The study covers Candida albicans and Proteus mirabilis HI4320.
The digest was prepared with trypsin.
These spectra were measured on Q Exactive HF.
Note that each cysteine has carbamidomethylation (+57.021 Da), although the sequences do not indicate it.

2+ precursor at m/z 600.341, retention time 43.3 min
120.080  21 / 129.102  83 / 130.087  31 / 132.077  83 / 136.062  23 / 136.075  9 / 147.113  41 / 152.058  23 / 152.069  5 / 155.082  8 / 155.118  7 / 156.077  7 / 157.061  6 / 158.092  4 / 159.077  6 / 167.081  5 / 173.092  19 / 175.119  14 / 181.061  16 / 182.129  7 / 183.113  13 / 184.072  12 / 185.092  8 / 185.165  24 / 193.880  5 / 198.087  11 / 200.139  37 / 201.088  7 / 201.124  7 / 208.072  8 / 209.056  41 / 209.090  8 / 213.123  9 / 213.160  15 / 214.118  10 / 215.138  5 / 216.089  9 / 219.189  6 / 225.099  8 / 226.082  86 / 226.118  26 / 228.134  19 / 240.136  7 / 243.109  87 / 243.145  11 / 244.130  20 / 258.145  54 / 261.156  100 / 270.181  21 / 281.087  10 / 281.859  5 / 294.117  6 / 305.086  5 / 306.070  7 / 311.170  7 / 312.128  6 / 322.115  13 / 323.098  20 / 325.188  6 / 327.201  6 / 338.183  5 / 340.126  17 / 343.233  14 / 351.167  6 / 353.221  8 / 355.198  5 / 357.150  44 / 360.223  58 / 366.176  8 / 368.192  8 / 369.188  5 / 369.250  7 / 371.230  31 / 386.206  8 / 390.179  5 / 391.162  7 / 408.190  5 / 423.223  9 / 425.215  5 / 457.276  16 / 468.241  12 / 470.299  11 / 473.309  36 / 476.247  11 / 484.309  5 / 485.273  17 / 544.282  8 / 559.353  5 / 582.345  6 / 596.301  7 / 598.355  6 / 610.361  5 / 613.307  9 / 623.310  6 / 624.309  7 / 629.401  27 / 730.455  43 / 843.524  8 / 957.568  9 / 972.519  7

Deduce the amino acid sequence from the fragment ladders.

Precursor: m/z 600.341; charge: 2+; neutral mass: 1198.667 Da.

y ladder, starting at 19.018 for water plus a proton, read from the C-terminus:
y1 147.113: +128.095 = K
y2 261.156: +114.043 = N
y3 360.223: +99.067 = V
y4 473.309: +113.086 = L/I
y? 629.401: +156.092 = tentatively R, or G + V, order unknown
y? 730.455: +101.054 = T
y? 843.524: +113.069 = L/I
y? 957.568: +114.044 = N
Mass difference, last y ion to MH+: 242.11 = tentatively E + L/I, or N + Q, order unknown

The b ions, taken from the N-terminus, build up from a proton (1.007):
b2 243.109: +242.102 = tentatively N + Q, order unknown
b3 357.150: +114.041 = N

What the steps support is [242.102]NLT[156.092]LVNK; they leave the rest open. Each L may be isoleucine.

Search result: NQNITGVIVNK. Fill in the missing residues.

242.102: NQ, 242.102 by calculation
156.092: GV, 156.090 by calculation
Peptide mass: 1198.667 Da (calculated).

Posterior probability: 0.99
Annotated peaks:
129.10 y1-H2O
130.09 y1-NH3
147.11 y1
225.10 b2-H2O
226.08 b2-NH3
240.14 int. TGV-H2O
243.11 b2
243.15 y2-H2O
244.13 y2-NH3
258.15 int. TGV
261.16 y2
270.18 int. GVI
327.20 int. IVN
340.13 b3-NH3
357.15 b3
360.22 y3
369.25 int. GVIV
371.23 int. ITGV
386.21 int. NITG
473.31 y4
629.40 y6
730.46 y7
843.52 y8
957.57 y9